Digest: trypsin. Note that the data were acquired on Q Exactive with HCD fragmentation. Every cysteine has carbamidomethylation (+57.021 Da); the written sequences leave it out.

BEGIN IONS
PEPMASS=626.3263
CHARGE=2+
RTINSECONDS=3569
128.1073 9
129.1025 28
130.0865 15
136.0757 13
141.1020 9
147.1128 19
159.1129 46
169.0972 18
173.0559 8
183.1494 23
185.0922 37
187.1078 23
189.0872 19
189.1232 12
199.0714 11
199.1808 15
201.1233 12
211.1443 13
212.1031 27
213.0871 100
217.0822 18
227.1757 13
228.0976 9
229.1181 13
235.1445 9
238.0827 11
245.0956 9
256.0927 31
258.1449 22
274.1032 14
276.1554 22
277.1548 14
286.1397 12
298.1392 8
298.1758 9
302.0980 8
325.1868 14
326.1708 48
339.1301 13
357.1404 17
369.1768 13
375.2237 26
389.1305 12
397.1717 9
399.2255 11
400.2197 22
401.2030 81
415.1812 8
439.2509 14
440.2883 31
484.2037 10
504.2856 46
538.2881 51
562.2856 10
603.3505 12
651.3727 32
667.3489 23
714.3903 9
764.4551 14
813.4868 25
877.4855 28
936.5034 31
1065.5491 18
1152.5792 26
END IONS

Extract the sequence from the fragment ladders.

The neutral mass calculated from the precursor m/z 626.3263 and charge 2+ is 1250.638 Da.

y series read C-terminus first; origin at water plus a proton (19.018):
y1 147.1128: +128.0950 = K
y2 276.1554: +129.0426 = E
y3 375.2237: +99.0683 = V
y4 538.2881: +163.0644 = Y
y5 651.3727: +113.0846 = L/I
y6 764.4551: +113.0824 = L/I
y8 936.5034: +172.0483 = a gap, perhaps D + G
y9 1065.5491: +129.0457 = E
y10 1152.5792: +87.0301 = S
The gap from the last y ion to the whole peptide (MH+) is 99.07, which corresponds to V

Reading, N- to C-terminus: VSE<gap 172.0483>LLYVEK (unresolved stretches are given as masses). Each L may be isoleucine.

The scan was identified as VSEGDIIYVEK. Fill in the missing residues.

The gap of 172.0483 is GD, calculated 172.048.
Whole peptide: calculated 1250.639 Da, measured 1250.638.

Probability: 99%
Identified fragments: 538.2881 = y4, 159.1129 = a2, 651.3727 = y5, 256.0927 = int SEG-18, 936.5034 = y8, 129.1025 = y1-18, 1152.5792 = y10, 375.2237 = y3, 187.1078 = b2, 276.1554 = y2, 258.1449 = y2-18, 147.1128 = y1, 169.0972 = b2-18, 1065.5491 = y9, 130.0865 = y1-17, 274.1032 = int SEG, 764.4551 = y6, 136.0757 = imm. Y, 286.1397 = int GDI, 389.1305 = int SEGD, 399.2255 = int GDII, 298.1392 = b3-18, 415.1812 = int EGDI, 302.0980 = int EGD